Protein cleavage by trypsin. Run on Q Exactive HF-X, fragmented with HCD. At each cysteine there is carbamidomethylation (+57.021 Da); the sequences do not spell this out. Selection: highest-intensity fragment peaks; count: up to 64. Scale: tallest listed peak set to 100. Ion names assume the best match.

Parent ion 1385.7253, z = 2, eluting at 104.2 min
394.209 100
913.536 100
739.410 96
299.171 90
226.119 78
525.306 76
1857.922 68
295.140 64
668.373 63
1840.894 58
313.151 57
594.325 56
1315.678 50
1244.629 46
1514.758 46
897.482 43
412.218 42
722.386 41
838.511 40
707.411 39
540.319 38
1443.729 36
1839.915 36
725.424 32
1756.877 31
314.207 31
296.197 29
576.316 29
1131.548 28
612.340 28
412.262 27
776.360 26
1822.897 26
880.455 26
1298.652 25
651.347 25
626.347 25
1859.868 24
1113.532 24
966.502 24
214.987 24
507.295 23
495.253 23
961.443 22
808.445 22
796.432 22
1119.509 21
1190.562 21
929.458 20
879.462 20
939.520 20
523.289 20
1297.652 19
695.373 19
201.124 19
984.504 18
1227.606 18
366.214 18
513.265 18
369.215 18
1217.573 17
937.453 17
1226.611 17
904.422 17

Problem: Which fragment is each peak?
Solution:
913.536 → y9
299.171 → b3
412.262 → b4
540.319 → b5
668.373 → b6
739.410 → b7
796.432 → b8
897.482 → b9
984.504 → b10
1131.548 → b11
1244.629 → b12
1315.678 → b13
1443.729 → b14
1514.758 → b15
1756.877 → b17
1857.922 → b18
523.289 → b5-NH3
651.347 → b6-NH3
722.386 → b7-NH3
879.462 → b9-H2O
880.455 → b9-NH3
966.502 → b10-H2O
1113.532 → b11-H2O
1226.611 → b12-H2O
1227.606 → b12-NH3
1297.652 → b13-H2O
1298.652 → b13-NH3
1839.915 → b18-H2O
1840.894 → b18-NH3
201.124 → internal LS
226.119 → internal PQ
295.140 → internal PQS-H2O
296.197 → internal LSL-H2O
313.151 → internal PQS
314.207 → internal LSL
412.218 → internal PQSV
525.306 → internal PQSVL
612.340 → internal PQSVLS

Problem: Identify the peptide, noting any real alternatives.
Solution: ANILQQAGTSM[+15.9949]LAQANQTPQSVLSLLG (confident, 99%)

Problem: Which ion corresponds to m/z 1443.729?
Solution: m/z 1443.729: b14, the first 14 residues (ANILQQAGTSMLAQ), charge 1+.

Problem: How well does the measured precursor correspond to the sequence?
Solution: Error +1.1 ppm vs. calculated m/z 1385.7238.